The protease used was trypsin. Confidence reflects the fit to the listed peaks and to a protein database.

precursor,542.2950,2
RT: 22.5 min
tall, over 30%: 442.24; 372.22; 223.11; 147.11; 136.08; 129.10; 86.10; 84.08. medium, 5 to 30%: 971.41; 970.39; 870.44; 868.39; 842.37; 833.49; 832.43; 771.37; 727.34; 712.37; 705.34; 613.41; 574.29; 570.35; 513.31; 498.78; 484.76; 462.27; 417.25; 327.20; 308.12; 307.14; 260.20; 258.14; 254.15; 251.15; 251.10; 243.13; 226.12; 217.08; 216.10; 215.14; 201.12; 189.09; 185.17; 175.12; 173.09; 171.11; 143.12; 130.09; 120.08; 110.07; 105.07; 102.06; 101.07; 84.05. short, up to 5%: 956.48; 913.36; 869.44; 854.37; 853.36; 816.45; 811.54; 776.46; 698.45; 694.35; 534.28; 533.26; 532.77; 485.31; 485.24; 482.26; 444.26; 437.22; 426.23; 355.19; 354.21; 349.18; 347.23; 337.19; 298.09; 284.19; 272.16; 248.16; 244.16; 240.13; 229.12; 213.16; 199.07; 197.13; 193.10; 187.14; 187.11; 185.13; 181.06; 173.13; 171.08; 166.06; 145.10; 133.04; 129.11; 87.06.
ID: SYGYKLPQK 99%
Elemental formula: C51H78N12O14
Calculated mass: 1082.5760 Da
Mass error: -0.6 ppm
Matched intensity: 54%
Backbone bonds with an ion: 7 of 8
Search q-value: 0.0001
Interpreted peaks:
Q-NH3 immonium: 84.05
K-NH3 immonium: 84.08
L/I immonium: 86.10
Q immonium: 101.07
y1-H2O: 129.10
y1-NH3: 130.09
Y immonium: 136.08
y1: 147.11
a2: 223.11
internal PQ: 226.12
b2: 251.10
y2-NH3: 258.14
b3: 308.12
y3-H2O: 354.21
y3-NH3: 355.19
y3: 372.22
y7++: 417.25
internal GYKL: 462.27
y4: 485.31
y8++: 498.78
y5: 613.41
b6-H2O: 694.35
b6: 712.37
y7: 833.49